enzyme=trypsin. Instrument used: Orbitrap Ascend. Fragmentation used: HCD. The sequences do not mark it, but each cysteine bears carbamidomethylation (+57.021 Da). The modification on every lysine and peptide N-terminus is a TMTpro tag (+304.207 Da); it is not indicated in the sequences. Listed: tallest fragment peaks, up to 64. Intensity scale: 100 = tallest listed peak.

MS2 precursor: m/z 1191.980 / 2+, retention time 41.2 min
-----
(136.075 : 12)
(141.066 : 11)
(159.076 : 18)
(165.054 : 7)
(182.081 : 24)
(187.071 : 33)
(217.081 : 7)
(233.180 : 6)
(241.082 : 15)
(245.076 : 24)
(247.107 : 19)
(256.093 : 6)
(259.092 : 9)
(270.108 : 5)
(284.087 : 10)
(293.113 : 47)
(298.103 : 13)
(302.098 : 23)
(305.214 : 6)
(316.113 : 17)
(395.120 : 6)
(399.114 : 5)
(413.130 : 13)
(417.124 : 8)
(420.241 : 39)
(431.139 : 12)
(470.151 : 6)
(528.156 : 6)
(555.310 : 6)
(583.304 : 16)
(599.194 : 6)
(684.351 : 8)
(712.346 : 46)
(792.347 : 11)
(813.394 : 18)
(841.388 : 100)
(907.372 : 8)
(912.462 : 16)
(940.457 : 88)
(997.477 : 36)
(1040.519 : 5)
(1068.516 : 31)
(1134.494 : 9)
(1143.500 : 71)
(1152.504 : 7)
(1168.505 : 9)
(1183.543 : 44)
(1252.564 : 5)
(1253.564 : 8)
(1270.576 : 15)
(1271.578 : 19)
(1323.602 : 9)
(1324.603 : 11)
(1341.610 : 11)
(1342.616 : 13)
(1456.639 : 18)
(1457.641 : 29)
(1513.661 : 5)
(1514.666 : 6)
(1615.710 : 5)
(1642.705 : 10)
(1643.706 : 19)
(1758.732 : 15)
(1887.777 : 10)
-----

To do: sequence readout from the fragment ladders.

The precursor ion at m/z 1191.980 carries charge 2+, so its neutral mass is 2381.945 Da.

b ladder from the N-terminus, baseline proton = 1.007:
b1 420.241: +419.234 = D with the terminal +304.21
b2 583.304: +163.063 = Y
b3 712.346: +129.042 = E
b4 841.388: +129.042 = E
b5 940.457: +99.069 = V
b6 997.477: +57.020 = G
b7 1068.516: +71.039 = A
b8 1183.543: +115.027 = D
b9 1270.576: +87.033 = S
b10 1341.610: +71.034 = A
b11 1456.639: +115.029 = D
b12 1513.661: +57.022 = G
b13 1642.705: +129.044 = E
Whole peptide (MH+, less water) minus the last b ion: 722.24 = a gap, not read here

From these steps alone: DYEEVGADSADGE<722.24>.

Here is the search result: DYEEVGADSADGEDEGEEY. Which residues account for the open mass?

DEGEEY accounts for the 722.24 gap (calc. 722.240).
Whole peptide: calculated 2381.947 Da, measured 2381.945.

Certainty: 99%
Fragment annotation:
136.075  immonium Y
141.066  int SA-H2O
159.076  int SA
182.081  y1
187.071  int AD
217.081  int ED-CO
241.082  int EE-H2O
245.076  int ED
259.092  int EE
284.087  int DGE-H2O
293.113  y2-H2O
298.103  int EGE-H2O
302.098  int DGE
305.214  tag ion
316.113  int EGE
417.124  int DGED
420.241  b1
431.139  int GEDE
555.310  a2
583.304  b2
684.351  a3
712.346  b3
813.394  a4
841.388  b4
912.462  a5
940.457  b5
997.477  b6
1040.519  a7
1068.516  b7
1183.543  b8
1252.564  b9-H2O
1253.564  b9-H2O 13C
1270.576  b9
1271.578  b9 13C
1323.602  b10-H2O
1324.603  b10-H2O 13C
1341.610  b10
1342.616  b10 13C
1456.639  b11
1457.641  b11 13C
1513.661  b12
1514.666  b12 13C
1642.705  b13